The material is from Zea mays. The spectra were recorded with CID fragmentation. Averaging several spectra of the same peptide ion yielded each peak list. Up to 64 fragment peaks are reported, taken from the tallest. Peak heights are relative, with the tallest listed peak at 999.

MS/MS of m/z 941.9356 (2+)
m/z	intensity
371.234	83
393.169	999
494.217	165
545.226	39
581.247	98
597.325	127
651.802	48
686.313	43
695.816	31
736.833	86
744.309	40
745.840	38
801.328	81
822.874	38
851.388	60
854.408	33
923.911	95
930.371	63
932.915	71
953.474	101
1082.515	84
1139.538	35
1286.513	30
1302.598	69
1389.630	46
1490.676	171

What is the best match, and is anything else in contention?
TLRPEPC[+57.0215]VEGYSTPGGY
Confidence: 99%

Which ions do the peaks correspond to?
371.23 b(3) | 393.17 y(4) | 494.22 y(5) | 581.25 y(6) | 597.33 b(5) | 651.80 b(11)^2 | 686.31 b(12)-18^2 | 736.83 b(13)-18^2 | 744.31 y(7) | 745.84 b(13)^2 | 801.33 y(8) | 822.87 b(15)^2 | 851.39 b(16)^2 | 854.41 b(7) | 930.37 y(9) | 932.92 parent-18^2 | 953.47 b(8) | 1082.52 b(9) | 1139.54 b(10) | 1286.51 y(12) | 1302.60 b(11) | 1389.63 b(12) | 1490.68 b(13)

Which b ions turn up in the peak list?
b3, b5, b7, b8, b9, b10, b11, b12, b13, b15 and b16.

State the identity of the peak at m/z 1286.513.
m/z 1286.513 is identified as y(12), representing the last 12 residues (PCVEGYSTPGGY), charge 1+.

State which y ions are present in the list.
y4, y5, y6, y7, y8, y9 and y12.

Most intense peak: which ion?
That peak, m/z 393.169, is y(4): the last 4 residues (PGGY), charge 1+.